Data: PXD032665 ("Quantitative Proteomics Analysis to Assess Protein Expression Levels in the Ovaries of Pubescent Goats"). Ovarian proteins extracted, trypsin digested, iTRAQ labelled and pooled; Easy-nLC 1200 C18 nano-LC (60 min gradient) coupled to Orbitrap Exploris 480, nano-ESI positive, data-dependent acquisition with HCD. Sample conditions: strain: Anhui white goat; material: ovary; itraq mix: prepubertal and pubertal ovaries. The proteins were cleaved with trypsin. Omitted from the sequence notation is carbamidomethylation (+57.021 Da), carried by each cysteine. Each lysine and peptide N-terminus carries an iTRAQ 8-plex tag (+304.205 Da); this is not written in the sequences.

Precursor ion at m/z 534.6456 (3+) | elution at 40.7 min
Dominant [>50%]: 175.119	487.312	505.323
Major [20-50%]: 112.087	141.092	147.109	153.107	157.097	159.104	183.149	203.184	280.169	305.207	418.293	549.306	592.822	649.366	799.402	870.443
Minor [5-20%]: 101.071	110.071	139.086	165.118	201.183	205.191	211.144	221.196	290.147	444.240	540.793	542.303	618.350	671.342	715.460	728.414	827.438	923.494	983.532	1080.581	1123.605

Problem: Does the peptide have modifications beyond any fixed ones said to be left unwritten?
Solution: No, none.

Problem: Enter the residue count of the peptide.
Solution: The peptide has 11 residues.

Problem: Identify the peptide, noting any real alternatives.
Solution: LSPLAQELRDR
Assignment confidence: 99%

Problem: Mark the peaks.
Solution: 175.119 y1 | 290.147 y2 | 280.169 y4++ | 444.240 y7++ | 549.306 y9++ | 592.822 y10++ | 418.293 b1 | 505.323 b2 | 715.460 b4 | 542.303 y4-NH3 | 671.342 y5-NH3 | 799.402 y6-NH3 | 870.443 y7-NH3 | 983.532 y8-NH3 | 1080.581 y9-NH3 | 540.793 y9-NH3++ | 487.312 b2-H2O | 183.149 int. PL-CO | 211.144 int. PL | 101.071 Imm-Q | 112.087 Imm-R-NH3

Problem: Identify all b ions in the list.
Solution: b1, b2 and b4.